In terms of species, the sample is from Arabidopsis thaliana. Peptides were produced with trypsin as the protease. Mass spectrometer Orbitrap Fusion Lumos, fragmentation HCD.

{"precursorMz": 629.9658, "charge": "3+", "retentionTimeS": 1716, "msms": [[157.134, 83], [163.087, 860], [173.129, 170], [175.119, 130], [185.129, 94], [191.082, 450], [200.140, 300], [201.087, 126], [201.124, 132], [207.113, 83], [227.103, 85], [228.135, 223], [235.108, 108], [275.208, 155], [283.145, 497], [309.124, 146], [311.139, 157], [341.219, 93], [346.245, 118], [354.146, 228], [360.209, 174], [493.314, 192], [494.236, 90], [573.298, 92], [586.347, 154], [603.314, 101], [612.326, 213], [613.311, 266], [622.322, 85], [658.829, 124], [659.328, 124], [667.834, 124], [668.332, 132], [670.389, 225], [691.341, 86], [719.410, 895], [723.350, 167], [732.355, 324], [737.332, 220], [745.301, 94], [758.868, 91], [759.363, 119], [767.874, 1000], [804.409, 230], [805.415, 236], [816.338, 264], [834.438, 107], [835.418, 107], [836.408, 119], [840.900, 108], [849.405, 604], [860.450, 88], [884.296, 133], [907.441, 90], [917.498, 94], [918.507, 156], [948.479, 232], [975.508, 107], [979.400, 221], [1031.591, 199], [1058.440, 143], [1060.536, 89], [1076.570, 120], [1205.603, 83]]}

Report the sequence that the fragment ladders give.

The precursor ion at m/z 629.9658 carries charge 3+, so its neutral mass is 1886.876 Da.

y series (read from the C-terminus; start 19.018, water plus a proton):
y2 275.208: +256.190 = maybe K + K
y3 346.245: +71.037 = A
y4 493.314: +147.069 = F
y6 719.410: +226.096 = perhaps E + P (order unknown)
y7 834.438: +115.028 = D
y8 948.479: +114.041 = N
y9 1076.570: +128.091 = K
Gap from the last y ion to MH+: 811.31 = a gap, not read here

For the b series, read from the N-terminus and start from a proton (1.007):
b1 191.082: +190.075 = F with the terminal +43.01
b2 354.146: +163.064 = Y

Joining the ladders at b 354.146 and y 1076.570: 458.17 = a gap, not read here

What the steps support is (carb)-FY<458.17>KND<226.096>FA<256.190>; they leave the rest open.

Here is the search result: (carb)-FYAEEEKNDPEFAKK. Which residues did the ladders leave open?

Gap 458.17 -> AEEE (458.165)
Gap 226.096 -> PE (226.095)
Gap 256.190 -> KK (256.190)
The whole peptide comes to 1886.869 Da, against 1886.876 measured.

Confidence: 85%
What each peak is:
| m/z | ion |
|---|---|
| 163.087 | a1 |
| 191.082 | b1 |
| 200.140 | internal-AK |
| 201.087 | internal-AE |
| 207.113 | internal-YA-CO |
| 227.103 | internal-PE |
| 235.108 | internal-YA |
| 275.208 | y2 |
| 346.245 | y3 |
| 354.146 | b2 |
| 360.209 | y6 2+ |
| 493.314 | y4 |
| 603.314 | y10 2+ |
| 658.829 | y11-H2O 2+ |
| 659.328 | y11-H2O 2+ isotope |
| 667.834 | y11 2+ |
| 668.332 | y11 2+ isotope |
| 719.410 | y6 |
| 723.350 | y12-H2O 2+ |
| 732.355 | y12 2+ |
| 758.868 | y13-H2O 2+ |
| 759.363 | y13-NH3 2+ |
| 767.874 | y13 2+ |
| 834.438 | y7 |
| 840.900 | y14-NH3 2+ |
| 849.405 | y14 2+ |
| 948.479 | y8 |
| 1076.570 | y9 |